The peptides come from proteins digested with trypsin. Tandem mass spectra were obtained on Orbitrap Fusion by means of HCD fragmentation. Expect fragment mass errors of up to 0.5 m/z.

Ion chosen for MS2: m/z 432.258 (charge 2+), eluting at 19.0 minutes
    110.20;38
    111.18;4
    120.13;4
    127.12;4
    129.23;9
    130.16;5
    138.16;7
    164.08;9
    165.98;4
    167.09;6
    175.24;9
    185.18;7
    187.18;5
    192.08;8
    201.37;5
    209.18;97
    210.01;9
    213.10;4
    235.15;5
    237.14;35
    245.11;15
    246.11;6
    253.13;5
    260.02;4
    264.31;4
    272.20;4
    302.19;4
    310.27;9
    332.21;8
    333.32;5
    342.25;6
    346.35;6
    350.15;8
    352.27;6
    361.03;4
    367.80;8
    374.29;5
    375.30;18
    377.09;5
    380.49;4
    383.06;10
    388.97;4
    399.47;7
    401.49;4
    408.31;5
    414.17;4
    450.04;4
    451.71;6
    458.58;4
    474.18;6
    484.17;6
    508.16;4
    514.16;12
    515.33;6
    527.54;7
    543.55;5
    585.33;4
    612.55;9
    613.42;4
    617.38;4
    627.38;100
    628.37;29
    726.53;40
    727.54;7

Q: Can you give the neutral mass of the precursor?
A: Applying (m/z − 1.00728) × 2 yields 862.501 Da.

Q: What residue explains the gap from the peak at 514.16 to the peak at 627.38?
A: Difference 113.22, in line with leucine or isoleucine (L/I) (residue mass 113.08).

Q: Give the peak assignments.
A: a2 at 209.18, b2 at 237.14, y2 at 245.11, b5^2+ at 310.27, b3-H2O at 332.21, b3 at 350.15, y4 at 514.16, y5 at 627.38, y5 isotope at 628.37, y6 at 726.53, y6 isotope at 727.54

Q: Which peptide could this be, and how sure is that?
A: HVLLRPE
Probability correct: 99%

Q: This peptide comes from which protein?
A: Tyrosine--tRNA ligase (tyrS, A0AAX3W9T0), residues 417 to 423.

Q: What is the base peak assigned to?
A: The signal at m/z 627.38 is annotated y5: the last 5 residues (LLRPE), charge 1+.

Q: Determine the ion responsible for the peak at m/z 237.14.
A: That's b2 at m/z 237.14, in other words the first 2 residues (HV), charge 1+.